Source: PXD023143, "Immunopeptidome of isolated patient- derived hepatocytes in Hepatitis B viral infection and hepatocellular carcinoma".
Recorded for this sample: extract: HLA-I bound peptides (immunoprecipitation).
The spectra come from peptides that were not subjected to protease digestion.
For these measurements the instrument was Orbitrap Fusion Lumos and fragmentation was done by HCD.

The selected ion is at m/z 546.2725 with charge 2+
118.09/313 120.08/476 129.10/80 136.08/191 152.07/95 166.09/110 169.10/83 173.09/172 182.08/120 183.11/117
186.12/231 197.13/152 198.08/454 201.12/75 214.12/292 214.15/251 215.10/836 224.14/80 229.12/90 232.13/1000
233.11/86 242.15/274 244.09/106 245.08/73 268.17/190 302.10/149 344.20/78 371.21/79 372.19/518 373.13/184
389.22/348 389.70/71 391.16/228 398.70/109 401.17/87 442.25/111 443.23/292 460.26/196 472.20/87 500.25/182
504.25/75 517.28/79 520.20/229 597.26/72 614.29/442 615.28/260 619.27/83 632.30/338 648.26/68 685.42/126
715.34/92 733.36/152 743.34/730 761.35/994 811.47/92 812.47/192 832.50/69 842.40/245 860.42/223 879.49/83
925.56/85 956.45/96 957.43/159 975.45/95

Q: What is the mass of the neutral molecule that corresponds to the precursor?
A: 1090.530 Da, obtained as 2 × (m/z − 1.00728).

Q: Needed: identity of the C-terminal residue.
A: Valine, symbol V.

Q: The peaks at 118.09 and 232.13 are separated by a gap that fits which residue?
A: The peaks are 114.04 apart, matching asparagine (N) with residue mass 114.04.

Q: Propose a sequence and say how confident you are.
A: QLFAGDEVNV
How sure: 99%

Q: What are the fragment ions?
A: 118.09 is y1; 120.08 is immonium F; 201.12 is EV-CO internal; 214.12 is y2-H2O; 214.15 is a2; 215.10 is y2-NH3; 224.14 is b2-H2O; 229.12 is EV internal; 232.13 is y2; 242.15 is b2; 244.09 is AGD internal; 245.08 is DE internal; 302.10 is GDE internal; 371.21 is b3-H2O; 372.19 is b3-NH3; 373.13 is AGDE internal; 389.22 is b3; 391.16 is FAGD internal; 401.17 is GDEV internal; 442.25 is b4-H2O; 443.23 is b4-NH3; 460.26 is b4; 500.25 is b5-NH3; 517.28 is b5; 614.29 is b6-H2O; 615.28 is b6-NH3; 632.30 is b6; 743.34 is b7-H2O; 761.35 is b7; 842.40 is b8-H2O; 860.42 is b8; 956.45 is b9-H2O; 957.43 is b9-NH3

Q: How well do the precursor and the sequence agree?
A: Using the theoretical m/z of 546.2720, one obtains an error of +0.9 ppm.

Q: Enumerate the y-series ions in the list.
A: y1 and y2.